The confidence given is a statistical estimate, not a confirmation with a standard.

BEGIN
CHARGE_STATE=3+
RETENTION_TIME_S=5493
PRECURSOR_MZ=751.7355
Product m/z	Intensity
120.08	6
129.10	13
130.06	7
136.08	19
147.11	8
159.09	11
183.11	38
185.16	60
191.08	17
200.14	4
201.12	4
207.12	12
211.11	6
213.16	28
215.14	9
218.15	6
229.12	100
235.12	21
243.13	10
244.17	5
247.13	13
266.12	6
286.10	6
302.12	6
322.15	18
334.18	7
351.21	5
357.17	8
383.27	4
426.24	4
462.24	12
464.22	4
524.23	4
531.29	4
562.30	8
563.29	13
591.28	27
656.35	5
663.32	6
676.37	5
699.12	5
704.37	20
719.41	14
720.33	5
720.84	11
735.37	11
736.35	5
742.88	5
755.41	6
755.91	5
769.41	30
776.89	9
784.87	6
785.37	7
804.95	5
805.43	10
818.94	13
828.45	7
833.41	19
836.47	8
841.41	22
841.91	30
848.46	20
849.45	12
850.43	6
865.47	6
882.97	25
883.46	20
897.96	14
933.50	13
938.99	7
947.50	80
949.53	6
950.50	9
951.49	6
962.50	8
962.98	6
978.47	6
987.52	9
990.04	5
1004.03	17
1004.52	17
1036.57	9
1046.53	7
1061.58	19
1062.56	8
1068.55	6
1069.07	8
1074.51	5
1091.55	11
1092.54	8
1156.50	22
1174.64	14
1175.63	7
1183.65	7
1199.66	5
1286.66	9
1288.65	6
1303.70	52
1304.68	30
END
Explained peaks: 247.13 is y2, 950.50 is y8, 213.16 is b2, 383.27 is b4, 719.41 is b7, 848.46 is b8, 1061.58 is b10, 531.29 is b10++, 1174.64 is b11, 1303.70 is b12, 769.41 is b14++, 818.94 is b15++, 882.97 is b16++, 947.50 is b17++, 1004.03 is b18++, 1068.55 is b19++, 229.12 is y2-H2O, 1288.65 is y11-H2O, 1069.07 is y19-NH3++, 351.21 is b7-H2O++, 1286.66 is b12-NH3, 938.99 is b17-NH3++, 185.16 is a2, 207.12 is internal-PH-CO, 215.14 is internal-LE-CO, 235.12 is internal-PH, 243.13 is internal-LE, 266.12 is internal-HQ, 357.17 is internal-QEV, 462.24 is internal-PHVQ
Interpretation: VILGAHQEVNLEPHVQEIEV, almost certain, 99%
Monoisotopic mass: 2252.1801 Da | Precursor error: +2.0 ppm | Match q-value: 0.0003 | Precursor neutral mass: 2252.185 Da | Residues whose order the peaks leave open: V1-I2, L3-G4, A5-Q7, V9-N10, P13-H14

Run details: The material is from Homo sapiens. Recorded for this sample: material: L-PRF conditioned medium; extract: conditioned medium, 3 kDa ultrafiltration. Peptides were produced with trypsin as the protease. The measurements used LTQ Orbitrap Elite as the mass spectrometer and HCD for fragmentation.